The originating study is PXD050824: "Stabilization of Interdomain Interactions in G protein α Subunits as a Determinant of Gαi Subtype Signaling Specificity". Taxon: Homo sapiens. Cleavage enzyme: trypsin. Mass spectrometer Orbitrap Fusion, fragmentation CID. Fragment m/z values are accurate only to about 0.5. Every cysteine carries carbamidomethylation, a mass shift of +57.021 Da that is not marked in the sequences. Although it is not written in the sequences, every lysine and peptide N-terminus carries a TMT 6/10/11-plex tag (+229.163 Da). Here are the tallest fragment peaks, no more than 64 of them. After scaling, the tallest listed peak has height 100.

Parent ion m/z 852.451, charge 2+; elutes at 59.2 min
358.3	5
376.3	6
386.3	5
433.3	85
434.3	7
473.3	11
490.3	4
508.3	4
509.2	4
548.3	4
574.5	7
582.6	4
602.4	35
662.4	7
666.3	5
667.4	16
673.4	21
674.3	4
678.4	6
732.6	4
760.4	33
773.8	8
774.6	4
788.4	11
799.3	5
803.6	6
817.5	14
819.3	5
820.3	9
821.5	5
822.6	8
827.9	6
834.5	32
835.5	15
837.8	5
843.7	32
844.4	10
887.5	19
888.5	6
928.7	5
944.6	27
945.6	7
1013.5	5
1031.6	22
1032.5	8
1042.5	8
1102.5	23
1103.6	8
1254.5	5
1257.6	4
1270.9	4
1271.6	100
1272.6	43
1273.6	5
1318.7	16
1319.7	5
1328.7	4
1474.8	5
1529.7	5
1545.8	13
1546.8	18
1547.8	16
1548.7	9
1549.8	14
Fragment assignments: 376.3 [y1 +K] | 433.3 [y2 +G] | 548.3 [y3 +D] | 662.4 [y4 +N] | 887.5 [y6 +PQ] | 944.6 [y7 +G] | 1031.6 [y8 +S] | 1102.5 [y9 +A] | 1318.7 [y11 +SE] | 386.3 [b2 +GV] | 473.3 [b3 +S] | 602.4 [b4 +E] | 673.4 [b5 +A] | 760.4 [b6 +S] | 817.5 [b7 +G] | 1042.5 [b9 +PQ] | 1271.6 [b11 +ND] | 1328.7 [b12 +G] | 1013.5 [y8-H2O] | 574.5 [a4] | 843.7 [parent-H2O++] | 844.4 [parent-NH3++] | 434.3 [y2 iso1] | 674.3 [b5 iso1] | 888.5 [y6 iso1] | 945.6 [y7 iso1] | 1032.5 [y8 iso1] | 1103.6 [y9 iso1] | 1272.6 [b11 iso1] | 1319.7 [y11 iso1]
ID: GVSEASGPQNDGK 0.99
Mods: only the fixed ones; Formula: C65[13C]8H120N18[15N]2O26; Intensity explained: 68%; Cleavages seen: 10 of 12; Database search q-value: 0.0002; Order taken from the database: G1-V2, P8-Q9